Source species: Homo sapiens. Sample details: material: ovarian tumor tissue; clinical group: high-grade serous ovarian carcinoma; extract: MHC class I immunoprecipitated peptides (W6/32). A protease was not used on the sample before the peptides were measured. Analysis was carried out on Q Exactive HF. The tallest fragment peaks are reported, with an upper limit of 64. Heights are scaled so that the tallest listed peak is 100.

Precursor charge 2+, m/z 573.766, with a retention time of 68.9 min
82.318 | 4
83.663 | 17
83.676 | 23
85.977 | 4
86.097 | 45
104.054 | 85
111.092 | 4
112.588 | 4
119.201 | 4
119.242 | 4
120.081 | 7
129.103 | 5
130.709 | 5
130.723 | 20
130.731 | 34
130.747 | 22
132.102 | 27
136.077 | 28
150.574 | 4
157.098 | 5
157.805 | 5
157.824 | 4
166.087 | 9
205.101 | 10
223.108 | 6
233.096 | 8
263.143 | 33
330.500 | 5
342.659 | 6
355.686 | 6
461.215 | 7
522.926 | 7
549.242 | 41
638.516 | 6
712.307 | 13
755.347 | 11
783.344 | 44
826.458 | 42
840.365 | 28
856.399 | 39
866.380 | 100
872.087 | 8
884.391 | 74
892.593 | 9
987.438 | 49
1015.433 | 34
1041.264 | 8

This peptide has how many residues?
Its length is 9 residues.

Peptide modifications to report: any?
Negative.

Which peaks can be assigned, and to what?
y1 = 132.102, y2 = 263.143, b4 = 549.242, b5 = 712.307, b6 = 783.344, b7 = 884.391, b8 = 1015.433, b7-H2O = 866.380, a6 = 755.347, a7 = 856.399, a8 = 987.438, TM-CO internal = 205.101, TM internal = 233.096, imm. L/I = 86.097, imm. M = 104.054, imm. Y = 136.077

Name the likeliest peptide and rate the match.
YRNDYATML [99%]